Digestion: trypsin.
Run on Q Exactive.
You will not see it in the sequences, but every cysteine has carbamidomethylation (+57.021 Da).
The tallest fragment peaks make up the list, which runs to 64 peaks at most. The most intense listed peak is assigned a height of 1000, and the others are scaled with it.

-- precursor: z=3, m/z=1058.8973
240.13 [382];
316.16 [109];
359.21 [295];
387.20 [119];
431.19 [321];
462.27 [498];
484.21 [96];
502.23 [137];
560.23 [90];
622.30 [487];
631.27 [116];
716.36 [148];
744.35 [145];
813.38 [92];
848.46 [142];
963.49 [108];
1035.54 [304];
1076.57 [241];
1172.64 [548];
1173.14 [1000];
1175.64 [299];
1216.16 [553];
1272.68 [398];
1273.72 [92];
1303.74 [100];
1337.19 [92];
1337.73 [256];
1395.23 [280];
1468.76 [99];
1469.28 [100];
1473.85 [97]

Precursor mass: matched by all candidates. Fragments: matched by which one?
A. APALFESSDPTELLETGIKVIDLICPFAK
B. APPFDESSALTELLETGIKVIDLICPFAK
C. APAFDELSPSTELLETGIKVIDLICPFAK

C, peptide APAFDELSPSTELLETGIKVIDLICPFAK. b and y ions matched: 10 for A, 10 for B and 16 for C.

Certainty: very strong, 99%
Ions assigned: y21²⁺ isotope = 1173.14, y22²⁺ = 1216.16, y21²⁺ = 1172.64, y4 = 462.27, y5 = 622.30, y23²⁺ = 1272.68, b3 = 240.13, int(PAFD) = 431.19, y10 = 1175.64, a4 = 359.21, y9 = 1076.57, a7 = 716.36, b7 = 744.35, y7 = 848.46, b5 = 502.23, b4 = 387.20, b6 = 631.27, int(PAF) = 316.16, y8 = 963.49, y11 = 1303.74, y13 = 1473.85, b5-H2O = 484.21, b8-H2O = 813.38, int(PAFDE) = 560.23